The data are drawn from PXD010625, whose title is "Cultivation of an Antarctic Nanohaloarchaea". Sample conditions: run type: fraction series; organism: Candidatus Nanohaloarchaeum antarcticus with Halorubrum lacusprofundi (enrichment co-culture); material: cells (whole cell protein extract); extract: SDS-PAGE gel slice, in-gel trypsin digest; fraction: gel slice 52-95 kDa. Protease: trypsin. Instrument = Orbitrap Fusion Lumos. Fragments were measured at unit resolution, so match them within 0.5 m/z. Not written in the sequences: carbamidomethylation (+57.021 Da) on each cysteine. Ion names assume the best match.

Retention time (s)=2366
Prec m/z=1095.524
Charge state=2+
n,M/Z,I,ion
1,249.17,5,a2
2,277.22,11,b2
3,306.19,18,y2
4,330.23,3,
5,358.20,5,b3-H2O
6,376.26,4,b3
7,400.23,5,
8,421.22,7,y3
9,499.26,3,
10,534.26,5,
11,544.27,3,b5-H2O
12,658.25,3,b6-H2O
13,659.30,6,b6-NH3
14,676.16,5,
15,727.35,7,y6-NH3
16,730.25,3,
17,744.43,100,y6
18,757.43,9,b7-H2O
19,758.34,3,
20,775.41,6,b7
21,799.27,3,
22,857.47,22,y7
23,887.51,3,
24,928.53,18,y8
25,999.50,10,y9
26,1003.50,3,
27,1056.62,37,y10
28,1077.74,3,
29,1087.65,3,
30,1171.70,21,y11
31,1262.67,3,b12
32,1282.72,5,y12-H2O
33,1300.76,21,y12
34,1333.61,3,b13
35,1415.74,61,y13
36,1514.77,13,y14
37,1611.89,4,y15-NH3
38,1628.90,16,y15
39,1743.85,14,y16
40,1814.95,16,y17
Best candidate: EFVADNVDEDGAAIPILDMR
Confidence: 0.99
Modified residues: none; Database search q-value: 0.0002